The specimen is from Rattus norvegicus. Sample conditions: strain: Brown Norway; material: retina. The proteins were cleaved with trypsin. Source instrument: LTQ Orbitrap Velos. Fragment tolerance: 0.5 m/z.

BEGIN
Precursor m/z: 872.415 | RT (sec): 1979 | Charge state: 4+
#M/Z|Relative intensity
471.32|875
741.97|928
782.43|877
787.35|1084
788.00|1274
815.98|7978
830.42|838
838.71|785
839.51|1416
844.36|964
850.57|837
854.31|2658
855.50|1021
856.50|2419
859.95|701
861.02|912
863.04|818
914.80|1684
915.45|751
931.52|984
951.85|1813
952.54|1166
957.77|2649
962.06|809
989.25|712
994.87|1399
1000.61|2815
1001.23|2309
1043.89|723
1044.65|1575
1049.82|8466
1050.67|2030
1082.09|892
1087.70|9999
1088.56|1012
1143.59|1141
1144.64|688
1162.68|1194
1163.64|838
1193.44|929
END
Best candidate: IIIFEQENFQGHSHELSGPC(cam)PNLKETGM(ox)EK picked at isotope +1 - 40%; alternatively IIIFEQENFQGHSHELSGPC(cam)PN(deam)LKETGM(ox)EK - 25%; alternatively IIIFEQEN(deam)FQGHSHELSGPC(cam)PNLKETGM(ox)EK - 5%
Explained peaks (best match): 782.43 [y14^2], 838.71 [y15^2], 957.77 [y25^3], 1000.61 [y26^3], 1049.82 [y27^3], 962.06 [b16^2], 856.50 [b7-17], 1162.68 [y10 or b20^2]